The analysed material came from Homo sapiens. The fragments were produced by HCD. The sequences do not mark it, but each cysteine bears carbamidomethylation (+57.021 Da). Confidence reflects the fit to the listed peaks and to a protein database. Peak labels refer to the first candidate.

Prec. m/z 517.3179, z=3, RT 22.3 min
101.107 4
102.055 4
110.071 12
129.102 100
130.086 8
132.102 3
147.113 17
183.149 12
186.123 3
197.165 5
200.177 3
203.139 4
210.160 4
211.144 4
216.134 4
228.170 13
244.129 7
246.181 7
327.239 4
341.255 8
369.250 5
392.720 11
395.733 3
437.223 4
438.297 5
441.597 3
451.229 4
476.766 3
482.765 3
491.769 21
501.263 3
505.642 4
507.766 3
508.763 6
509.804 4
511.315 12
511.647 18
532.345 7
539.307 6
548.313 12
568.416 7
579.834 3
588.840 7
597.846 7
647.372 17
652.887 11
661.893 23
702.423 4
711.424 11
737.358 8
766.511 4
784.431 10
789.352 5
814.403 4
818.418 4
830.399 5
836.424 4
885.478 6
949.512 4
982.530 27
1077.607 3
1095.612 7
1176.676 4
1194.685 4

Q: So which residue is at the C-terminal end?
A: K = lysine.

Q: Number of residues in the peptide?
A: A total of 14 residues.

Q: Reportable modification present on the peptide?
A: No, there is none to report.

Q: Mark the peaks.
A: 129.102 = y1-H2O+, 982.530 = y9+, 661.893 = y12++, 491.769 = y9++, 511.647 = precursor-NH3+++, 147.113 = y1+, 647.372 = y6+, 228.170 = b2+, 548.313 = y10++, 110.071 = immonium H, 511.315 = precursor-H2O+++, 392.720 = y7++, 652.887 = b12++, 711.424 = y13++, 784.431 = y7+, 341.255 = int. KVL, 130.086 = y1-NH3+, 246.181 = y2+, 532.345 = y5+, 588.840 = b11++, 568.416 = b5+, 597.846 = y11++, 1095.612 = y10+, 885.478 = y8+, 539.307 = y10-H2O++, 509.804 = b9++, 216.134 = int. SK, 766.511 = b7+, 211.144 = b2-NH3+, 702.423 = b13++, 1176.676 = b11+, 1194.685 = y11+, 210.160 = b2-H2O+, 327.239 = int. VKV, 101.107 = a1+, 1077.607 = y10-H2O+, 482.765 = y9-H2O++, 579.834 = b11-H2O++, 441.597 = y12+++, 200.177 = a2+

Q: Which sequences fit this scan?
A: KVKVLPTHDASKVK, probability 99%